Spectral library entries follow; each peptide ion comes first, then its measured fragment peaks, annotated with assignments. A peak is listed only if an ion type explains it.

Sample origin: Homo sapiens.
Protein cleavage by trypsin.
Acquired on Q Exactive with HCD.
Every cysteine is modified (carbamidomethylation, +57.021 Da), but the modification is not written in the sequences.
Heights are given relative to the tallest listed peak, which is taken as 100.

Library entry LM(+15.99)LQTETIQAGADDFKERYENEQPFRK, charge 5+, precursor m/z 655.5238
242.150,25 <LQ internal>
261.127,48 <b2>
343.198,12 <LQT internal>
374.211,19 <b3>
389.186,16 <M(+15.99)LQ internal>
502.270,26 <b4>
547.337,69 <y4>
585.308,19 <b5-H2O>
590.970,12 <y13+++>
591.304,14 <y13+++ iso1>
603.319,20 <b5>
629.314,12 <y14+++>
667.650,24 <y15+++>
683.848,12 <y10++>
691.327,27 <y16+++>
710.340,76 <y17+++>
714.351,10 <b6-H2O>
732.359,20 <b6>
734.019,100 <y18+++>
748.370,25 <y11++>
748.870,25 <y11++ iso1>
776.708,16 <y19+++>
804.432,11 <y6>
812.416,26 <y12++>
815.398,56 <b7-H2O>
833.407,32 <b7>
885.949,38 <y13++>
918.482,13 <y7>
943.465,27 <y14++>
1000.973,34 <y15++>
1036.492,16 <y16++>
1065.010,39 <y17++>
1100.524,28 <y18++>
1156.044,13 <y19-NH3++>
Confidence in the match: 0.99